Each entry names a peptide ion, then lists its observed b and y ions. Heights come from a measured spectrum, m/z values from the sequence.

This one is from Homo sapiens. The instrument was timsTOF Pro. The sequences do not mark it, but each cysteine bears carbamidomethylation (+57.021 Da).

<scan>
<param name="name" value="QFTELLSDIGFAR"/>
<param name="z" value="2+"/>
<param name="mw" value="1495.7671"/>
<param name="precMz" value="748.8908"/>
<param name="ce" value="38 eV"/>
<mz_array>393.224 450.246 506.225 563.330 619.309 678.357 765.389 878.473 991.557 1120.600 1221.647</mz_array>
<intensity_array>52 55 81 67 60 100 19 36 20 38 53</intensity_array>
<label>"y3" "y4" "b4" "y5" "b5" "y6" "y7" "y8" "y9" "y10" "y11"</label>
</scan>

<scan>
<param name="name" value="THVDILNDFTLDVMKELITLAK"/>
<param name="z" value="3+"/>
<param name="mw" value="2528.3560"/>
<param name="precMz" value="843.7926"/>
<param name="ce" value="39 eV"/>
<mz_array>331.234 338.182 523.818 566.293 573.352 658.450 787.492 915.587 982.542 1096.598</mz_array>
<intensity_array>63 82 100 71 95 26 61 81 86 52</intensity_array>
<label>"y3" "b3" "y9(2+)" "b5" "y10(2+)" "y6" "y7" "y8" "y17(2+)" "y19(2+)"</label>
</scan>

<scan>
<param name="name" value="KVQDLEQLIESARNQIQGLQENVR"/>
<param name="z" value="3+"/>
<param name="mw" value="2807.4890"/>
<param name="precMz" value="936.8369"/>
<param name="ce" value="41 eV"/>
<mz_array>356.229 471.256 645.331 758.416 815.437 927.993 954.525 1184.638 1283.684</mz_array>
<intensity_array>41 69 59 32 80 44 65 69 100</intensity_array>
<label>"b3" "b4" "y5" "y6" "y7" "y16(2+)" "b8" "y10" "b11"</label>
</scan>

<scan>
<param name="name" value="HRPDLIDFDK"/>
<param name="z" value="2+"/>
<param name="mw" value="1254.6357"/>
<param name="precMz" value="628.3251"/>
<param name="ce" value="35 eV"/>
<mz_array>262.140 294.167 409.208 506.247 524.235 619.331 732.415 750.403 847.442 994.510 1109.537</mz_array>
<intensity_array>27 100 52 32 18 40 65 12 33 26 23</intensity_array>
<label>"y2" "b2" "y3" "b4" "y4" "b5" "b6" "y6" "b7" "b8" "b9"</label>
</scan>

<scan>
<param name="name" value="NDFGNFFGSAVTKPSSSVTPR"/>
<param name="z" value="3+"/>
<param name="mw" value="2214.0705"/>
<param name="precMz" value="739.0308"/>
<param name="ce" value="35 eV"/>
<mz_array>373.219 377.146 434.167 530.293 548.210 559.320 579.828 646.352 687.373 695.278 760.907 830.437 834.441 891.463 919.973 958.532 993.508 1051.021 1059.579</mz_array>
<intensity_array>74 49 35 84 34 54 100 39 57 68 72 38 54 56 38 43 34 43 39</intensity_array>
<label>"y3" "b3" "b4" "y10(2+)" "b5" "y5" "y11(2+)" "y6" "y14(2+)" "b6" "y15(2+)" "y8" "y16(2+)" "y17(2+)" "y18(2+)" "y9" "y19(2+)" "y20(2+)" "y10"</label>
</scan>

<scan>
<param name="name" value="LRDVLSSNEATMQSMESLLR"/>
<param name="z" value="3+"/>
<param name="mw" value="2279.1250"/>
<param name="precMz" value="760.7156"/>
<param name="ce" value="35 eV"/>
<mz_array>401.287 488.319 507.764 593.807 597.372 617.362 748.402 766.872 771.436 835.434 885.479 963.493 1014.521 1085.559 1094.533 1186.606 1195.581</mz_array>
<intensity_array>45 66 100 92 31 70 55 74 57 68 50 24 86 64 72 9 49</intensity_array>
<label>"y3" "y4" "b9(2+)" "b11(2+)" "b5" "y5" "y6" "b14(2+)" "b7" "y7" "b8" "y8" "b9" "b10" "y9" "b11" "y10"</label>
</scan>

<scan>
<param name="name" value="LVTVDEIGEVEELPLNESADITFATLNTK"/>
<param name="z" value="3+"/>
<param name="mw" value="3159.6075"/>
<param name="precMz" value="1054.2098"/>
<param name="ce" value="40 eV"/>
<mz_array>576.335 647.372 657.345 770.429 794.441 827.451 867.949 895.488 956.494 1053.534 1055.562 1103.068 1123.599 1184.604 1252.642 1281.668 1313.647 1426.731 1637.838</mz_array>
<intensity_array>54 100 60 27 36 50 75 53 43 8 47 66 63 7 56 97 7 31 45</intensity_array>
<label>"y5" "y6" "b6" "b7" "y7" "b8" "y16(2+)" "y8" "b9" "y19(2+)" "b10" "y20(2+)" "y10" "b11" "y23(2+)" "y12" "b12" "b13" "y15"</label>
</scan>

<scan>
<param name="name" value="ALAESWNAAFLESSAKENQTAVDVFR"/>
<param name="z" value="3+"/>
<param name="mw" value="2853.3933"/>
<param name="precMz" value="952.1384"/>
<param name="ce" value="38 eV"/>
<mz_array>385.208 472.240 772.362 807.436 914.437 970.989 1042.026 1178.580 1192.088 1235.604 1300.125 1306.675</mz_array>
<intensity_array>85 85 66 68 62 93 85 94 64 100 57 47</intensity_array>
<label>"b4" "b5" "b7" "y7" "b9" "y17(2+)" "y19(2+)" "y10" "y21(2+)" "y22(2+)" "y23(2+)" "y11"</label>
</scan>

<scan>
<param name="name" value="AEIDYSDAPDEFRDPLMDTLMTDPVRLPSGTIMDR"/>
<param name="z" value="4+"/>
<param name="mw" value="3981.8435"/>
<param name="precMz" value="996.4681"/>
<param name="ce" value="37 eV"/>
<mz_array>314.171 429.198 592.261 671.369 679.293 779.406 844.927 865.357 917.910 983.430 989.508 1009.506 1075.026 1131.568 1237.608</mz_array>
<intensity_array>77 44 56 76 44 46 40 46 79 59 100 66 63 62 76</intensity_array>
<label>"b3" "b4" "b5" "y12(2+)" "b6" "y14(2+)" "y15(2+)" "b8" "b16(2+)" "b17(2+)" "y9" "y18(2+)" "y19(2+)" "y20(2+)" "y22(2+)"</label>
</scan>